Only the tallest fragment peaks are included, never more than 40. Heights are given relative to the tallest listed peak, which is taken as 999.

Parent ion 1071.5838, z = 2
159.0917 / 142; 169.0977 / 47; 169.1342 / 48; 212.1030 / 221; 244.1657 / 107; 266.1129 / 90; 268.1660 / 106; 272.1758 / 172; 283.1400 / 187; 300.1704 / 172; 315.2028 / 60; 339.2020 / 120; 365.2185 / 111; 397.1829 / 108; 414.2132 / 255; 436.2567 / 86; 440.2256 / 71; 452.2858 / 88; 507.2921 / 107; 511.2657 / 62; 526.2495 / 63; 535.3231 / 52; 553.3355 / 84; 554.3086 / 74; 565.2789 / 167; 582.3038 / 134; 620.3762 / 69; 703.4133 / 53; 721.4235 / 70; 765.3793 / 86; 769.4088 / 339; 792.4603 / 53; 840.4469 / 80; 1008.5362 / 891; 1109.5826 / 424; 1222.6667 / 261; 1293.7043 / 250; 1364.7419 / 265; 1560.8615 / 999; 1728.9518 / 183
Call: WLNPAPVAALTPAAPEVEAPK
Reliability: near certain, 99%
Formula: C100H156N24O28; Calculated monoisotopic mass: 2141.1521 Da; Precursor mass error: +0.4 ppm; Backbone bonds with an ion: 13 of 20; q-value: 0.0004; Neutral mass: 2141.153 Da; Order not fixed by the main ion series: W1-L2, P6-V7, P12-A13, P15-E18, P20-K21
Ion assignments: 159.09 = imm. W, 169.10 = int(PA), 212.10 = int(NP), 244.17 = y2, 268.17 = int(APV), 272.18 = a2, 283.14 = int(NPA), 300.17 = b2, 315.20 = y3, 339.20 = int(APVA), 365.22 = int(PAPV), 397.18 = b3-NH3, 414.21 = b3, 436.26 = int(PAPVA), 452.29 = int(PVAAL), 507.29 = int(PAPVAA), 511.27 = b4, 526.25 = int(PEVEA), 553.34 = int(PVAALT), 554.31 = a5, 565.28 = b5-NH3, 582.30 = b5, 769.41 = y7, 840.45 = y8, 1008.54 = y10, 1109.58 = y11, 1222.67 = y12, 1293.70 = y13, 1364.74 = y14, 1560.86 = y16, 1728.95 = y18

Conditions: Biological source: Verticillium dahliae JR2. Recorded for this sample: strain: JR2; material: mycelium; medium: simulated xylem medium; time: 2 days; extract: GFP pull-down eluate. The protein sample was treated with trypsin for digestion. The mass spectrometer was Q Exactive HF. Note that fragments of known charge are reported as if singly charged.